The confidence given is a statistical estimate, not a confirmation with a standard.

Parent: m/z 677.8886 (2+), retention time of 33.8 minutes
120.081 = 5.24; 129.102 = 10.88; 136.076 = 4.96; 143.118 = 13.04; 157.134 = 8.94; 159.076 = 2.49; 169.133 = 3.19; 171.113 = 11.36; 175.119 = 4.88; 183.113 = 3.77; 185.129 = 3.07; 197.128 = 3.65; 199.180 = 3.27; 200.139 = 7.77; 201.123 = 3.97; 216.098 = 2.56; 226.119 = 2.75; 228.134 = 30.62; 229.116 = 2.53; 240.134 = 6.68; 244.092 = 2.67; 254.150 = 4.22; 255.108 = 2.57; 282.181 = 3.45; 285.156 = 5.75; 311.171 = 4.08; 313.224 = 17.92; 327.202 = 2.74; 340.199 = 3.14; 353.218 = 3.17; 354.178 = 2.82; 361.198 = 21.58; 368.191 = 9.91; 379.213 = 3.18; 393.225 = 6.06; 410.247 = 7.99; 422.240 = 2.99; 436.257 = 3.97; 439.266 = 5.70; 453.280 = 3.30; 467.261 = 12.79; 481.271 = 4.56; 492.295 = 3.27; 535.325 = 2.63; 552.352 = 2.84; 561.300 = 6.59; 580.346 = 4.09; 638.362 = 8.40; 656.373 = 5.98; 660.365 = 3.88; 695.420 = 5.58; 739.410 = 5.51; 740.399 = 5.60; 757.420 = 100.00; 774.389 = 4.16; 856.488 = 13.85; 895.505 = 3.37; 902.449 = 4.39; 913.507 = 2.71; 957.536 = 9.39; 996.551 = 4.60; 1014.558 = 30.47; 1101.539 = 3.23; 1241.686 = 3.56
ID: IGGIGTVPVGRVET
Assignment confidence: firm
Formula: C59H103N17O19; Explained intensity: 58%; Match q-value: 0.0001; Neutral mass: 1353.763 Da; Cleavage: one end was not made by the enzyme; Residues the ladder does not order: G10-T14
Ion assignments: 561.300 is y5, 660.365 is y6, 757.420 is y7, 379.213 is y7 2+, 856.488 is y8, 957.536 is y9, 1014.558 is y10, 1241.686 is y13, 171.113 is b2, 228.134 is b3, 739.410 is y7-H2O, 740.399 is y7-NH3, 996.551 is y10-H2O, 580.346 is b7-H2O, 143.118 is a2, 200.139 is a3, 159.076 is internal GT, 169.133 is internal VP-CO, 183.113 is internal TV-H2O, 197.128 is internal VP, 201.123 is internal TV, 254.150 is internal PVG, 285.156 is internal GGIG, 353.218 is internal VPVG, 638.362 is internal PVGRVE

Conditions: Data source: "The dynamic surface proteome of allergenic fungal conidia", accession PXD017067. Sample conditions: organism: Alternaria alternata; material: resting conidia. Cleaved with trypsin. Acquired on Q Exactive.